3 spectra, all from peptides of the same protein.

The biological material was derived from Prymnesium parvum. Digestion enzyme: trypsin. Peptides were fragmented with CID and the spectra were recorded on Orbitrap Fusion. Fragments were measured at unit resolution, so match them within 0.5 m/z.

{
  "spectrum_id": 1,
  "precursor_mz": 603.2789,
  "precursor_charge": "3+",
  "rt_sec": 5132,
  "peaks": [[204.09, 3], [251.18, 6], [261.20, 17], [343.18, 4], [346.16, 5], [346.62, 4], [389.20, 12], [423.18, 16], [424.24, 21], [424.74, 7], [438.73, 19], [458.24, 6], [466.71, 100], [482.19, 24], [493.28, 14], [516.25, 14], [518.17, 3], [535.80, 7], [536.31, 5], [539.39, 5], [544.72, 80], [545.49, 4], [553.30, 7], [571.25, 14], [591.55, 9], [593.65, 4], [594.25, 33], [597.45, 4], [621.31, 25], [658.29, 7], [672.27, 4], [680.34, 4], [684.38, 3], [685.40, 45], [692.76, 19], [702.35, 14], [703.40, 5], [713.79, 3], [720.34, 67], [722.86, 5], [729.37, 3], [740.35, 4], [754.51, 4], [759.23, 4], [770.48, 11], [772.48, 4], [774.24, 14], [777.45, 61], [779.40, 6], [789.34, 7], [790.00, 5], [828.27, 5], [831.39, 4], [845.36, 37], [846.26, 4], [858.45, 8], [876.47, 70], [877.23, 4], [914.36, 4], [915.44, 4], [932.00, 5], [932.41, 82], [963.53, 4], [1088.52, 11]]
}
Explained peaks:
m/z 204.09: y2
m/z 261.20: y3
m/z 424.24: y4
m/z 571.25: y5
m/z 685.40: y6
m/z 343.18: y6^2
m/z 845.36: y7
m/z 423.18: y7^2
m/z 932.41: y8
m/z 466.71: y8^2
m/z 516.25: y9^2
m/z 1088.52: y10
m/z 544.72: y10^2
m/z 594.25: y11^2
m/z 658.29: y12^2
m/z 722.86: y13^2
m/z 779.40: y14^2
m/z 251.18: b2
m/z 493.28: b4
m/z 621.31: b5
m/z 720.34: b6
m/z 777.45: b7
m/z 389.20: b7^2
m/z 876.47: b8
m/z 438.73: b8^2
m/z 963.53: b9
m/z 482.19: b9^2
m/z 692.76: b12^2
m/z 774.24: b13^2
m/z 831.39: b15^2
m/z 914.36: y8-H2O
m/z 770.48: y14-H2O^2
m/z 346.16: b3-H2O
m/z 702.35: b6-H2O
m/z 858.45: b8-H2O
m/z 846.26: y7 13C
Proposed sequence: YSIEQVGVSC(cam)NFYGGK
Estimated probability: 99%

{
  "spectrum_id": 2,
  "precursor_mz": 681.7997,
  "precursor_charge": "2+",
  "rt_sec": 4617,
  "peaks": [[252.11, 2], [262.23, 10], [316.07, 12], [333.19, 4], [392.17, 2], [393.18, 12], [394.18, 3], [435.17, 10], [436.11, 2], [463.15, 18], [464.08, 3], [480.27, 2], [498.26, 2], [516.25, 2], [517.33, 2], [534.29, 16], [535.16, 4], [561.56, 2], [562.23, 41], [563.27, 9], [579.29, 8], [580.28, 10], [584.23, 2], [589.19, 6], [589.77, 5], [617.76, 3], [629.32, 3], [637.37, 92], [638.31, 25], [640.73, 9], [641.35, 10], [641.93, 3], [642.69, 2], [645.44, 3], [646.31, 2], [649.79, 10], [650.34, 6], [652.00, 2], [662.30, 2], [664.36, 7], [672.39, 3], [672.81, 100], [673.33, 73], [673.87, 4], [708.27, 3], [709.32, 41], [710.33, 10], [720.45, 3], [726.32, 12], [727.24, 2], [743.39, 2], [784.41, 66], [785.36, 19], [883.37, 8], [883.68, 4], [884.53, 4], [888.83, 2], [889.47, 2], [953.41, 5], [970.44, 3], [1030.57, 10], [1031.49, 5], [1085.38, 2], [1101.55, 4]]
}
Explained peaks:
m/z 262.23: y2
m/z 393.18: y3
m/z 637.37: y5
m/z 784.41: y6
m/z 883.37: y7
m/z 1030.57: y8
m/z 617.76: y10^2
m/z 333.19: b3
m/z 480.27: b4
m/z 579.29: b5
m/z 726.32: b6
m/z 970.44: b8
m/z 1101.55: b9
m/z 580.28: y9-H2O^2
m/z 316.07: b3-NH3
m/z 463.15: b4-NH3
m/z 562.23: b5-NH3
m/z 708.27: b6-H2O
m/z 709.32: b6-NH3
m/z 953.41: b8-NH3
m/z 672.81: precursor-H2O^2
m/z 394.18: y3 13C
m/z 464.08: b4-NH3 13C
m/z 563.27: b5-NH3 13C
m/z 638.31: y5 13C
m/z 710.33: b6-NH3 13C
m/z 727.24: b6 13C
m/z 785.36: y6 13C
m/z 1031.49: y8 13C
Proposed sequence: QGM(ox)FVM(ox)PFMSR
Estimated probability: 99%

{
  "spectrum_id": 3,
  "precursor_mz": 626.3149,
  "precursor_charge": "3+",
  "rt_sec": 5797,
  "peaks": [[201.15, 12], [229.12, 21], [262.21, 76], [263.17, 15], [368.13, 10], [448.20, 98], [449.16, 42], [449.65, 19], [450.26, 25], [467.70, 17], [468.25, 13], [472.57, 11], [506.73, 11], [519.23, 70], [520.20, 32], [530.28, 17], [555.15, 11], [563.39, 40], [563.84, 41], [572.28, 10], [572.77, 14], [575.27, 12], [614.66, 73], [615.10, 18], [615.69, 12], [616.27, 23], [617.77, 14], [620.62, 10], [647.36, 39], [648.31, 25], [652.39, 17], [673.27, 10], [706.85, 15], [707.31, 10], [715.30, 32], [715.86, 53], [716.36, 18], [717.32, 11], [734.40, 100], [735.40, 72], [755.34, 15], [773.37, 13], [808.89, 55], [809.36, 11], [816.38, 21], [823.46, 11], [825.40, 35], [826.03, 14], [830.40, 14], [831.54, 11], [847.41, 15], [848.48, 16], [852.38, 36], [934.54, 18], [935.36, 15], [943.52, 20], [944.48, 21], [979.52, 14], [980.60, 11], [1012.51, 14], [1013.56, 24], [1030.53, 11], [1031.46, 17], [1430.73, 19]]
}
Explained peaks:
m/z 262.21: y2
m/z 448.20: y3
m/z 519.23: y4
m/z 647.36: y5
m/z 734.40: y6
m/z 847.41: y7
m/z 934.54: y8
m/z 467.70: y8^2
m/z 617.77: y11^2
m/z 825.40: y15^2
m/z 229.12: b2
m/z 530.28: b5
m/z 773.37: b7
m/z 830.40: b8
m/z 943.52: b9
m/z 472.57: b9^2
m/z 1030.53: b10
m/z 572.28: b11^2
m/z 715.86: b14^2
m/z 808.89: b15^2
m/z 852.38: b16^2
m/z 755.34: b7-H2O
m/z 1012.51: b10-H2O
m/z 506.73: b10-H2O^2
m/z 563.39: b11-H2O^2
m/z 201.15: a2
m/z 616.27: b12^2 or a6
m/z 620.62: precursor-H2O^3
m/z 520.20: y4 13C
Proposed sequence: VETSLNEGLSLSQAWSR
Estimated probability: 99%

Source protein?
Photosystem II CP47 reaction center protein (psbB, Q2WEE6).

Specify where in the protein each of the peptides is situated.
QGMFVMPFMSR (36-46), VETSLNEGLSLSQAWSR (266-282), YSIEQVGVSCNFYGGK (368-383).

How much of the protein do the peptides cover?
44 of 453 amino acid residues (10%).